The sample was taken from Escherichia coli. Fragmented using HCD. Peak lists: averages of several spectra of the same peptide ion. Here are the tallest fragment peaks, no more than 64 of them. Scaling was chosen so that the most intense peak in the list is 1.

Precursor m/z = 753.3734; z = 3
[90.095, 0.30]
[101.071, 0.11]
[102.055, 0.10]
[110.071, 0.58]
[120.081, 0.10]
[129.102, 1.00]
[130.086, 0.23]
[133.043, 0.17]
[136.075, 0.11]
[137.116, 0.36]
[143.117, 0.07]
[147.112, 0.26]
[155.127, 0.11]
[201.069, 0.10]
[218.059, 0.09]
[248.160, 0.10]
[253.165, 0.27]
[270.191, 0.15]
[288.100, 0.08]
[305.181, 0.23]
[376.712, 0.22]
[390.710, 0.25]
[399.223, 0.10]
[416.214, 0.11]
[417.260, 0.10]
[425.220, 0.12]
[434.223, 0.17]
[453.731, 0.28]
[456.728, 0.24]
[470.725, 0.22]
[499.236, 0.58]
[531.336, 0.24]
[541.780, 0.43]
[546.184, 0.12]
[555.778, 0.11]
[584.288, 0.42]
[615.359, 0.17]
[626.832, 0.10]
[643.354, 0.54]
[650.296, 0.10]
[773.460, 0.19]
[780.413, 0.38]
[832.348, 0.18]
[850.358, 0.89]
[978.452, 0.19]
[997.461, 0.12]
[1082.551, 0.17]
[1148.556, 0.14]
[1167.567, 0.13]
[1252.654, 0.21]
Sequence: IRFPEHC(cam)GIGIKPCSEEGTK
Est. probability: 99%
Runners-up: n/a
Mods: carbamidomethylation on C7
Theoretical neutral mass: 2257.0984 Da
Intensity explained: 71%
Bonds covered: 15 of 19
Protein: Isocitrate dehydrogenase [NADP] (icd, P08200)
Taxon: Escherichia coli
Annotated peaks: E immonium (102.06), H immonium (110.07), F immonium (120.08), y(1)-H2O+ (129.10), y(1)-NH3+ (130.09), C(cam) immonium (133.04), y(1)+ (147.11), int(PC) (201.07), int(C(cam)G) (218.06), y(2)+ (248.16), b(2)-NH3+ (253.17), b(2)+ (270.19), int(PCS) (288.10), y(3)+ (305.18), b(6)++ (390.71), y(4)-H2O+ (416.21), b(3)+ (417.26), y(4)+ (434.22), b(7)++ (470.73), b(8)++ (499.24), int(PCSEE) (546.18), b(9)++ (555.78), b(10)++ (584.29), a(5)+ (615.36), b(5)+ (643.35), y(6)+ (650.30), b(6)+ (780.41), y(8)-H2O+ (832.35), y(8)+ (850.36), y(9)+ (978.45), b(8)+ (997.46), y(11)+ (1148.56), b(10)+ (1167.57)